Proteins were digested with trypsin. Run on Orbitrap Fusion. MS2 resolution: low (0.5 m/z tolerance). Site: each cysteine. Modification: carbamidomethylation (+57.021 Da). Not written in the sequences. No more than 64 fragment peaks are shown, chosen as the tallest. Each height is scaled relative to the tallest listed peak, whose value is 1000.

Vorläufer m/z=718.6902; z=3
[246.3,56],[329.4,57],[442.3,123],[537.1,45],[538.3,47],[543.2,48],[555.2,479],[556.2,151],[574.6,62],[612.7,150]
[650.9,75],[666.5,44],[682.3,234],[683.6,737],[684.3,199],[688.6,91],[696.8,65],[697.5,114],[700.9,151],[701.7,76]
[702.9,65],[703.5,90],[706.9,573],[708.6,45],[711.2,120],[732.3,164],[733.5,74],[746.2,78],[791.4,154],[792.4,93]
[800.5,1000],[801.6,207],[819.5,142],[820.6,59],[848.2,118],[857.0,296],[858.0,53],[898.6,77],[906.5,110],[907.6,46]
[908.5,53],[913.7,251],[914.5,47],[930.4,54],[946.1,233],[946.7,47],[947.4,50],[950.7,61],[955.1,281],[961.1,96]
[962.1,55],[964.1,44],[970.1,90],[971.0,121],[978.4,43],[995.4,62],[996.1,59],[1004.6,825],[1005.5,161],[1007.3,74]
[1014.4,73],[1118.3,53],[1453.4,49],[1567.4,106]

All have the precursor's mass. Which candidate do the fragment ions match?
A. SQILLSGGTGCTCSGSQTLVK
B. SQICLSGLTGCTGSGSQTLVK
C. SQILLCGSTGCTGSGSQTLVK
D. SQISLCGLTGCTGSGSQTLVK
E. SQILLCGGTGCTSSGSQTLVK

SQILLCGGTGCTSSGSQTLVK, listed as E.

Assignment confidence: near certain
Ion assignments:
ion	m/z
y2	246.3
b4	442.3
b5-17	538.3
b5	555.2
b5 13C	556.2
b11(2+)	574.6
y12(2+)	612.7
b6-18	697.5
y7	732.3
y7 13C	733.5
y16-18(2+)	791.4
y16(2+)	800.5
y8	819.5
y8 13C	820.6
b17(2+) or y17-18(2+)	848.2
y17(2+)	857.0
b18(2+)	898.6
y9	906.5
y9 13C	907.6
y18(2+)	913.7
b9	930.4
b19-18(2+)	946.1
b19(2+)	955.1
y19-18(2+)	961.1
y19(2+)	970.1
b20-18(2+)	995.4
b20(2+)	1004.6